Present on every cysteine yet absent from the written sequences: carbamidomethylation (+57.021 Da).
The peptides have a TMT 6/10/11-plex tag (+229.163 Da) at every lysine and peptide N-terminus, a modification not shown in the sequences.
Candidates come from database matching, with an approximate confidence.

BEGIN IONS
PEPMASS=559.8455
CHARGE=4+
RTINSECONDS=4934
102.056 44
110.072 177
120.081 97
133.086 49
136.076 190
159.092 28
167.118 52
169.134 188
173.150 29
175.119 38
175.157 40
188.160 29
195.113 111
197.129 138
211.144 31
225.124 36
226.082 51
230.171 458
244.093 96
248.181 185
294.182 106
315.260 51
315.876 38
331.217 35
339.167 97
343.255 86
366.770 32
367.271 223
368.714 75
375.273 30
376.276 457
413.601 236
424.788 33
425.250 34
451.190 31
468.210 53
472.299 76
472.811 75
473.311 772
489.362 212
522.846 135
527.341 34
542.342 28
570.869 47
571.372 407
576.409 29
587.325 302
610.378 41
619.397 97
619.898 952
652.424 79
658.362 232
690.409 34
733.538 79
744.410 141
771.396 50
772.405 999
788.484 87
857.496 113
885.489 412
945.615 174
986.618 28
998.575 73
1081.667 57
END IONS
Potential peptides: {"IEDANLIPPVPDKK": "very strong"}
Theoretical neutral mass: 2235.3447 Da | Bonds covered: 13 of 13 | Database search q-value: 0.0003
Explained peaks:
102.06	E immonium
167.12	internal-PP-CO
169.13	internal-PV-CO
195.11	internal-PP
197.13	internal-PV
211.14	internal-IP
230.17	cleaved tag
294.18	internal-PPV
315.26	a1
315.88	y4+++
343.26	b1
367.27	y2++
376.28	y1
413.60	y7+++
424.79	y3++
472.30	b2
473.31	y4++
522.85	y5++
571.37	y6++
587.33	b3
619.90	y7++
658.36	b4
733.54	y2
744.41	a5
772.41	b5
857.50	a6
885.49	b6
945.62	y4
998.58	b7

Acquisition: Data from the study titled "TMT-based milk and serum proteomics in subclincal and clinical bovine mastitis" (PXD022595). The sample analysed here came from Bos taurus. BCA protein assay; 35 µg protein reduced (DTT), alkylated (IAA), acetone-precipitated, trypsin-digested; TMT sixplex labelling with pooled internal standard; DDA LC-MS/MS on Q Exactive. Recorded for this sample: material: serum. The proteins had been digested by trypsin. Mass spectrometer used: Q Exactive.